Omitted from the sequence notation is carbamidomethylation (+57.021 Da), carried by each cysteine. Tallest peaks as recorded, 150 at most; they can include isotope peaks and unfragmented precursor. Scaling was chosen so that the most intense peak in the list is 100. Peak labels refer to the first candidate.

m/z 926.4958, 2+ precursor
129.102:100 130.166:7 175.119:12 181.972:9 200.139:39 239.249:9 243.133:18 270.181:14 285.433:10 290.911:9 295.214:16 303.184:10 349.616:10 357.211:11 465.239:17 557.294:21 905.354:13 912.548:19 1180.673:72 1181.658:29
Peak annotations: {"175.12": "y1 +R", "912.55": "y8", "1180.67": "y11 +PGN", "200.14": "b2 +AK", "557.29": "b5 +LED", "295.21": "b3-H2O", "243.13": "int(LE)"}
First choice: AKLEDDPGNPELILTAR
Estimated confidence: 0.90
Other candidates: nothing close
Mods: none
Theoretical neutral mass: 1850.9738 Da
Explained intensity: 44%
Cleavages seen: 5 of 16
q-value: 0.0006
Precursor neutral mass: 1850.977 Da

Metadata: The sample was prepared from Synechococcus elongatus PCC 7942 = FACHB-805. Sample details: strain: PCC 7942; material: cells; genotype: sucrose export strain (CscB-SPS); extract: streptavidin-enriched biotinylated proteins; comparison: NblS-APEX2 bait versus parent strain without fusion. Protease: trypsin. Acquisition was done on Q Exactive. Fragments with a clear isotope pattern were recalculated as singly charged ions.